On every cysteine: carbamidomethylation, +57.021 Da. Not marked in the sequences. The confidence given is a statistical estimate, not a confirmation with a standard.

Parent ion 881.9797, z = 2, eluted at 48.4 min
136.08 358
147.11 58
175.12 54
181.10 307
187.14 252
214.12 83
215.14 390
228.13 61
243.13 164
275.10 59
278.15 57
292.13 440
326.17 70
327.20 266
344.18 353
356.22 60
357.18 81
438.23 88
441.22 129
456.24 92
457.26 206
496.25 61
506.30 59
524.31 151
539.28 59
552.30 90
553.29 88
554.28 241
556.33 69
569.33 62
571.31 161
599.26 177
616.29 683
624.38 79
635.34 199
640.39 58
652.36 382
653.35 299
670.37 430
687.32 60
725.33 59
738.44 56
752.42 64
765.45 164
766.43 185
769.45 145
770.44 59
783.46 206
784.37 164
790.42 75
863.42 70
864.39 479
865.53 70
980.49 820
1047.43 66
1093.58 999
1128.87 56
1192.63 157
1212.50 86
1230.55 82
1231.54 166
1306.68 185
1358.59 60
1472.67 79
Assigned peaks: {"y1+": 175.12, "a2+": 187.14, "NV internal": 214.12, "b2+": 215.14, "LN internal": 228.13, "LE internal": 243.13, "b3-H2O+": 326.17, "LNV internal": 327.20, "b3+": 344.18, "LEL internal": 356.22, "ELN internal": 357.18, "y8++": 441.22, "ELNV internal": 456.24, "b4+": 457.26, "b5-H2O+": 553.29, "b5-NH3+": 554.28, "b5+": 571.31, "y5-NH3+": 599.26, "y5+": 616.29, "b6-H2O+": 652.36, "b6-NH3+": 653.35, "b6+": 670.37, "y6+": 687.32, "b7-H2O+": 765.45, "b7-NH3+": 766.43, "b7+": 783.46, "y7+": 784.37, "y8-H2O+": 863.42, "y8-NH3+": 864.39, "y9+": 980.49, "y10+": 1093.58, "y11+": 1192.63, "y12+": 1306.68}
Proposed sequence: TLELNVLVPPAPPSCR
Est. probability: 0.99
Modified residues: only the fixed ones; Elemental formula: C78H131N21O23S; Monoisotopic mass: 1761.9447 Da; Explained intensity: 71%; Backbone bonds with an ion: 11 of 15; Observed mass: 1761.945 Da

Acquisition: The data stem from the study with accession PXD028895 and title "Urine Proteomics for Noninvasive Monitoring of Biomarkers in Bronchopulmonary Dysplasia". This sample is of Homo sapiens origin. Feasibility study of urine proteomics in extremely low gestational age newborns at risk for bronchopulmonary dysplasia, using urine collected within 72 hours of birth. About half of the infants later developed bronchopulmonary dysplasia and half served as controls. Conditions of this sample: material: urine; time: within 72 hours of birth; extract: MStern Blotting tryptic digest. Digest: trypsin. Fragmentation: HCD; instrument: Q Exactive.